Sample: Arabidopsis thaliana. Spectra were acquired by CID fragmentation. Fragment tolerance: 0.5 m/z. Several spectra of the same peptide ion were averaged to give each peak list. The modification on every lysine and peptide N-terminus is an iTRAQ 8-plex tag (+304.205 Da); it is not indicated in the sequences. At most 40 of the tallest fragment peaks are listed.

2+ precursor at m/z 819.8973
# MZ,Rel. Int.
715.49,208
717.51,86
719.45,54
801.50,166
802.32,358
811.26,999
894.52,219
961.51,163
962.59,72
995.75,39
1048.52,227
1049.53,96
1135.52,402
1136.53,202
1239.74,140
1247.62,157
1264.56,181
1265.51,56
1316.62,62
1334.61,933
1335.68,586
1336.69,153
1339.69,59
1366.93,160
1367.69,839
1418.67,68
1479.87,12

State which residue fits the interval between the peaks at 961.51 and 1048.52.
The distance between the peaks is 87.01, which fits the residue mass of serine (S), 87.03.

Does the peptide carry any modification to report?
No.

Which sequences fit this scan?
* AQSSSETNEEPR (prob. 99%)

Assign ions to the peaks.
parent-H2O++: 811.26
b10+: 1367.69
y10+: 1135.52
y9+: 1048.52
b6+: 894.52
y10+ iso1: 1136.53
y8+: 961.51
y9+ iso1: 1049.53
y8+ iso1: 962.59
a10+: 1339.69
b7+: 995.75

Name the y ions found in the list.
y8, y9 and y10.

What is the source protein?
Probable proteasome inhibitor (At3g53970, Q9M330), residues 162 to 173.

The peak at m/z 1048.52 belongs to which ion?
The m/z 1048.52 peak is y9+, meaning the last 9 residues (SSETNEEPR), charge 1+.